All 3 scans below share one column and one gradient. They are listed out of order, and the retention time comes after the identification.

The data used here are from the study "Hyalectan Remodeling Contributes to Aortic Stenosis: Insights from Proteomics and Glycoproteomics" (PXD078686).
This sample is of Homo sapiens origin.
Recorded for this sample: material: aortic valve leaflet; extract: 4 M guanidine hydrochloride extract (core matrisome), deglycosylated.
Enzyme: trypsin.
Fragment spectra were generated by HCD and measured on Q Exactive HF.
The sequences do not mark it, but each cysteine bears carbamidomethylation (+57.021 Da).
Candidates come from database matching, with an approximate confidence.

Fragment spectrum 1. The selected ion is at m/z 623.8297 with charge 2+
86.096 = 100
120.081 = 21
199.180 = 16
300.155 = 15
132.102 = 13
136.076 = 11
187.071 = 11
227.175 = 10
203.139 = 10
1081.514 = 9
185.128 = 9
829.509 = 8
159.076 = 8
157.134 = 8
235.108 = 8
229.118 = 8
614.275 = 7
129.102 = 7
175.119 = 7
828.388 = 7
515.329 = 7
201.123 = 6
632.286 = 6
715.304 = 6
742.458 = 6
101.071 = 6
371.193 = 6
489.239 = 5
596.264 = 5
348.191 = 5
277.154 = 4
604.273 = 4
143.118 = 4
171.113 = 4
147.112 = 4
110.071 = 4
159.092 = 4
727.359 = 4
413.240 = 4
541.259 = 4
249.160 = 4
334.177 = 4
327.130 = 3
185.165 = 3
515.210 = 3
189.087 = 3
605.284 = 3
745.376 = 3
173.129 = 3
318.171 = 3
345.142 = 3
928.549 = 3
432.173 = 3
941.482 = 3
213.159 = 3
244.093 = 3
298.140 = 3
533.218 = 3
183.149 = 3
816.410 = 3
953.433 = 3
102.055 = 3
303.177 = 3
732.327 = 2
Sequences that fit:
  STQDTVIALDAL, 99%
Peak assignments:
86.096 = 100 [immonium L/I]
120.081 = 21 [none]
199.180 = 16 [none]
300.155 = 15 [y3-H2O]
132.102 = 13 [y1]
136.076 = 11 [none]
187.071 = 11 [none]
227.175 = 10 [none]
203.139 = 10 [y2]
1081.514 = 9 [none]
185.128 = 9 [y2-H2O]
829.509 = 8 [none]
159.076 = 8 [none]
157.134 = 8 [none]
235.108 = 8 [none]
229.118 = 8 [none]
614.275 = 7 [b6-H2O]
129.102 = 7 [none]
175.119 = 7 [none]
828.388 = 7 [none]
515.329 = 7 [none]
201.123 = 6 [none]
632.286 = 6 [b6]
715.304 = 6 [none]
742.458 = 6 [none]
101.071 = 6 [immonium Q]
371.193 = 6 [internal ALDA]
489.239 = 5 [none]
596.264 = 5 [none]
348.191 = 5 [none]
277.154 = 4 [none]
604.273 = 4 [none]
143.118 = 4 [none]
171.113 = 4 [none]
147.112 = 4 [none]
110.071 = 4 [none]
159.092 = 4 [none]
727.359 = 4 [b7-H2O]
413.240 = 4 [y4-H2O]
541.259 = 4 [none]
249.160 = 4 [none]
334.177 = 4 [none]
327.130 = 3 [internal TQD-H2O]
185.165 = 3 [none]
515.210 = 3 [b5-H2O]
189.087 = 3 [b2]
605.284 = 3 [none]
745.376 = 3 [b7]
173.129 = 3 [none]
318.171 = 3 [y3]
345.142 = 3 [internal TQD]
928.549 = 3 [none]
432.173 = 3 [b4]
941.482 = 3 [none]
213.159 = 3 [none]
244.093 = 3 [none]
298.140 = 3 [none]
533.218 = 3 [b5]
183.149 = 3 [none]
816.410 = 3 [b8]
953.433 = 3 [none]
102.055 = 3 [none]
303.177 = 3 [none]
732.327 = 2 [none]
Retention time: 82.7 min

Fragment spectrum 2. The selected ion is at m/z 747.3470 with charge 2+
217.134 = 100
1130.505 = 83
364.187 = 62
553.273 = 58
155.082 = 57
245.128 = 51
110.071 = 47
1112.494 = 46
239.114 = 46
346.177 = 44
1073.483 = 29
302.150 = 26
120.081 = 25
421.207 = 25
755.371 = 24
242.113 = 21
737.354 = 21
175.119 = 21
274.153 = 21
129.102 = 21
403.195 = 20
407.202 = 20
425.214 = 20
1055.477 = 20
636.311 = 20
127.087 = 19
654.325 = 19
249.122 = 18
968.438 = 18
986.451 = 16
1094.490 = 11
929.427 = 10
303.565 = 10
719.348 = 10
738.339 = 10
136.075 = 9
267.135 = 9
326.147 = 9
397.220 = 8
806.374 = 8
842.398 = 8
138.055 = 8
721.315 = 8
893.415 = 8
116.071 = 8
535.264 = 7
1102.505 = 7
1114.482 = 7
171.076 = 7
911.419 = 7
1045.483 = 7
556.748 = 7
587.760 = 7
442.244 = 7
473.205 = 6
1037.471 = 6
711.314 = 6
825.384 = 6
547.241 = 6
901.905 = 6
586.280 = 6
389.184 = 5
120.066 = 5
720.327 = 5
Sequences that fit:
  HTSVQTTSSGSGPFT, 99%
Peak assignments:
217.134 = 100 [internal PF-CO]
1130.505 = 83 [b12]
364.187 = 62 [y3]
553.273 = 58 [b5]
155.082 = 57 [internal GP]
245.128 = 51 [internal PF]
110.071 = 47 [immonium H]
1112.494 = 46 [b12-H2O]
239.114 = 46 [b2]
346.177 = 44 [y3-H2O]
1073.483 = 29 [b11]
302.150 = 26 [internal GPF]
120.081 = 25 [immonium F]
421.207 = 25 [y4]
755.371 = 24 [b7]
242.113 = 21 [internal SGP]
737.354 = 21 [b7-H2O]
175.119 = 21 [none]
274.153 = 21 [none]
129.102 = 21 [none]
403.195 = 20 [y4-H2O]
407.202 = 20 [b4-H2O]
425.214 = 20 [b4]
1055.477 = 20 [b11-H2O]
636.311 = 20 [b6-H2O]
127.087 = 19 [internal GP-CO]
654.325 = 19 [b6]
249.122 = 18 [y2-H2O]
968.438 = 18 [b10-H2O]
986.451 = 16 [b10]
1094.490 = 11 [none]
929.427 = 10 [b9]
303.565 = 10 [none]
719.348 = 10 [none]
738.339 = 10 [p-H2O++]
136.075 = 9 [none]
267.135 = 9 [y2]
326.147 = 9 [b3]
397.220 = 8 [a4]
806.374 = 8 [none]
842.398 = 8 [b8]
138.055 = 8 [none]
721.315 = 8 [y8-H2O]
893.415 = 8 [none]
116.071 = 8 [none]
535.264 = 7 [b5-H2O]
1102.505 = 7 [a12]
1114.482 = 7 [none]
171.076 = 7 [none]
911.419 = 7 [b9-H2O]
1045.483 = 7 [a11]
556.748 = 7 [b12-H2O++]
587.760 = 7 [none]
442.244 = 7 [none]
473.205 = 6 [none]
1037.471 = 6 [none]
711.314 = 6 [none]
825.384 = 6 [b8-NH3]
547.241 = 6 [none]
901.905 = 6 [none]
586.280 = 6 [none]
389.184 = 5 [internal SGPF]
120.066 = 5 [y1]
720.327 = 5 [none]
Retention time: 23.7 min

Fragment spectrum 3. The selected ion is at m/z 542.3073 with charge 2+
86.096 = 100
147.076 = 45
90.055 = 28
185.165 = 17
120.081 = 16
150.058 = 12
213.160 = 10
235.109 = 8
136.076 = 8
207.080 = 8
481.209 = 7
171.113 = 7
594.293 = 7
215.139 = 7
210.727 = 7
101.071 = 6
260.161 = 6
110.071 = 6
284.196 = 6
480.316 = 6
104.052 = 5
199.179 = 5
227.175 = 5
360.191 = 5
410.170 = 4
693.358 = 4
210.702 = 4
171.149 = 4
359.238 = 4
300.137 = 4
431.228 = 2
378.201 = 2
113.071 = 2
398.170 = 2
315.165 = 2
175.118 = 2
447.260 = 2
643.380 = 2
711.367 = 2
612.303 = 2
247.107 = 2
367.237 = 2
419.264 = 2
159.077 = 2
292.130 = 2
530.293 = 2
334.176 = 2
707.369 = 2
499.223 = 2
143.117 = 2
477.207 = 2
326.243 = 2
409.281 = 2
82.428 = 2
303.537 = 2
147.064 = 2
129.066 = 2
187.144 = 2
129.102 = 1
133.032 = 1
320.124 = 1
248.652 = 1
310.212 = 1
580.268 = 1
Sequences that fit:
  LVAYYTLIGA, 99%
Peak assignments:
86.096 = 100 [immonium L/I]
147.076 = 45 [y2]
90.055 = 28 [y1]
185.165 = 17 [a2]
120.081 = 16 [none]
150.058 = 12 [none]
213.160 = 10 [b2]
235.109 = 8 [internal AY]
136.076 = 8 [immonium Y]
207.080 = 8 [none]
481.209 = 7 [none]
171.113 = 7 [internal VA]
594.293 = 7 [none]
215.139 = 7 [internal TL]
210.727 = 7 [none]
101.071 = 6 [none]
260.161 = 6 [y3]
110.071 = 6 [none]
284.196 = 6 [b3]
480.316 = 6 [none]
104.052 = 5 [none]
199.179 = 5 [internal LI-CO]
227.175 = 5 [internal LI]
360.191 = 5 [internal YTL-H2O]
410.170 = 4 [none]
693.358 = 4 [b6-H2O]
210.702 = 4 [none]
171.149 = 4 [none]
359.238 = 4 [none]
300.137 = 4 [none]
431.228 = 2 [none]
378.201 = 2 [internal YTL]
113.071 = 2 [none]
398.170 = 2 [internal AYY]
315.165 = 2 [none]
175.118 = 2 [none]
447.260 = 2 [b4]
643.380 = 2 [none]
711.367 = 2 [b6]
612.303 = 2 [none]
247.107 = 2 [none]
367.237 = 2 [none]
419.264 = 2 [a4]
159.077 = 2 [none]
292.130 = 2 [none]
530.293 = 2 [none]
334.176 = 2 [internal VAY]
707.369 = 2 [none]
499.223 = 2 [none]
143.117 = 2 [internal VA-CO]
477.207 = 2 [none]
326.243 = 2 [none]
409.281 = 2 [none]
82.428 = 2 [none]
303.537 = 2 [none]
147.064 = 2 [none]
129.066 = 2 [y2-H2O]
187.144 = 2 [internal TL-CO]
129.102 = 1 [none]
133.032 = 1 [none]
320.124 = 1 [none]
248.652 = 1 [none]
310.212 = 1 [none]
580.268 = 1 [none]
Retention time: 83.2 min